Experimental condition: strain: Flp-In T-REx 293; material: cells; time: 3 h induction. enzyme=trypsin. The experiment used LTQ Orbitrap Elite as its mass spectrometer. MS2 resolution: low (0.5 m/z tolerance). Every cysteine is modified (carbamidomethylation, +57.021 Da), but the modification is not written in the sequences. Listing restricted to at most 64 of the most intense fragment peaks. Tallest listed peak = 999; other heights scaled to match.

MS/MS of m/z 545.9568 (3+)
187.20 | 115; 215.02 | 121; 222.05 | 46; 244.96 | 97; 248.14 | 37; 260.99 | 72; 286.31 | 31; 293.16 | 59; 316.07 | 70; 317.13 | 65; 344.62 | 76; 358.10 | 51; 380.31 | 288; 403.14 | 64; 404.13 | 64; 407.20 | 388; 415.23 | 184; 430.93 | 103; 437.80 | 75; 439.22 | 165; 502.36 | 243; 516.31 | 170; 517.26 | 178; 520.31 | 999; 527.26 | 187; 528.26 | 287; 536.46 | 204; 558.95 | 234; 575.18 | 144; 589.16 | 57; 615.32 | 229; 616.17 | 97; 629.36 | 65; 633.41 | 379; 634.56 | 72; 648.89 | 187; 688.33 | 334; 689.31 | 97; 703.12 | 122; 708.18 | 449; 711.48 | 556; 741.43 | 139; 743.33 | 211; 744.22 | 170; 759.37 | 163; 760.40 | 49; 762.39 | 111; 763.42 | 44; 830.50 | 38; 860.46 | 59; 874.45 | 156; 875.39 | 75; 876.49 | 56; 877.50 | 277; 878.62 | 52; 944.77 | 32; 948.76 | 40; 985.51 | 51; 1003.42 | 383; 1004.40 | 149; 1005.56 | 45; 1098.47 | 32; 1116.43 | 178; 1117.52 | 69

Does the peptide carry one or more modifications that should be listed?
Yes. To be listed: a SILAC label on K15.

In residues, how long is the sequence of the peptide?
15 residues.

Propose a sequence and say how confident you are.
  TIAECLADELINAAK(+4.03) 0.99

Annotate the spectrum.
187.20 = a(2), 215.02 = b(2), 222.05 = y(2), 286.31 = b(3), 293.16 = y(3), 380.31 = b(7)++, 407.20 = y(4), 415.23 = b(4), 437.80 = b(8)++, 439.22 = y(8)++, 502.36 = b(9)++ or y(5)-H2O, 520.31 = y(5), 558.95 = b(10)++, 575.18 = b(5), 615.32 = b(11)++ or y(6)-H2O, 633.41 = y(6), 634.56 = y(6) iso1, 688.33 = b(6), 689.31 = b(6) iso1, 708.18 = b(13)++, 711.48 = y(13)++, 743.33 = b(14)++, 759.37 = b(7), 760.40 = b(7) iso1, 762.39 = y(7), 763.42 = y(7) iso1, 860.46 = y(8)-NH3, 874.45 = b(8), 875.39 = b(8) iso1, 877.50 = y(8), 878.62 = y(8) iso1, 985.51 = b(9)-H2O, 1003.42 = b(9), 1004.40 = b(9) iso1, 1098.47 = b(10)-H2O, 1116.43 = b(10), 1117.52 = b(10) iso1

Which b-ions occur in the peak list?
b2, b3, b4, b5, b6, b7, b8, b9, b10, b13 and b14.

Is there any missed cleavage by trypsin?
No missed cleavages.

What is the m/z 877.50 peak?
The m/z 877.50 peak is y(8), meaning the last 8 residues (DELINAAK), charge 1+.

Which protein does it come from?
Small ribosomal subunit protein uS7 (RPS5, P46782), residues 168 to 182.